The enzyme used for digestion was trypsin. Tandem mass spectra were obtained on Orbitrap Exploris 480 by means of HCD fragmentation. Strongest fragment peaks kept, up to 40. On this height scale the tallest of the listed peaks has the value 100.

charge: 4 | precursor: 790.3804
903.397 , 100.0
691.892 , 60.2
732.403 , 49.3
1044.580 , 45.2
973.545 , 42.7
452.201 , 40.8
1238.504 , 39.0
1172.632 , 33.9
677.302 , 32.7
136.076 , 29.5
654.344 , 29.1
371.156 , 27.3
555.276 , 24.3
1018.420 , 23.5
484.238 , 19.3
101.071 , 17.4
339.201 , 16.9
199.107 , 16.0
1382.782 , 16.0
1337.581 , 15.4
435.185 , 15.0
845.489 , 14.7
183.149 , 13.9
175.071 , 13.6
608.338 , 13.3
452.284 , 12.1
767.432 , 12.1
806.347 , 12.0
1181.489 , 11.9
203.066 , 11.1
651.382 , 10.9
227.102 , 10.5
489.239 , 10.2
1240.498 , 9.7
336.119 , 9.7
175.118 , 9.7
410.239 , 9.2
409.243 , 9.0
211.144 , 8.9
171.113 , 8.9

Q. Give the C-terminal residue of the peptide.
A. That is arginine (R).

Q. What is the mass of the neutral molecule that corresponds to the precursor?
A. The m/z less the proton mass (1.00728), all multiplied by 4, is 3157.492 Da.

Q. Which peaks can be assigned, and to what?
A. y1 = 175.118 | y4 = 489.239 | y6 = 677.302 | y7 = 806.347 | y8 = 903.397 | y8 2+ = 452.201 | y9 = 1018.420 | y10 = 1181.489 | y11 = 1238.504 | y12 = 1337.581 | b2 = 203.066 | b4 = 371.156 | b5 = 484.238 | b6 = 555.276 | b7 = 654.344 | b8 = 767.432 | a2 = 175.071 | internal-AV = 171.113 | internal-PE-CO = 199.107 | internal-PE = 227.102 | internal-GYD = 336.119 | internal-VGYD = 435.185 | internal-PAIAV = 452.284 | imm. Q = 101.071 | imm. Y = 136.076

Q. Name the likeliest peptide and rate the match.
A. DSPAIAVIQTLQDNGAQVVGYDPEGMENAR (very high)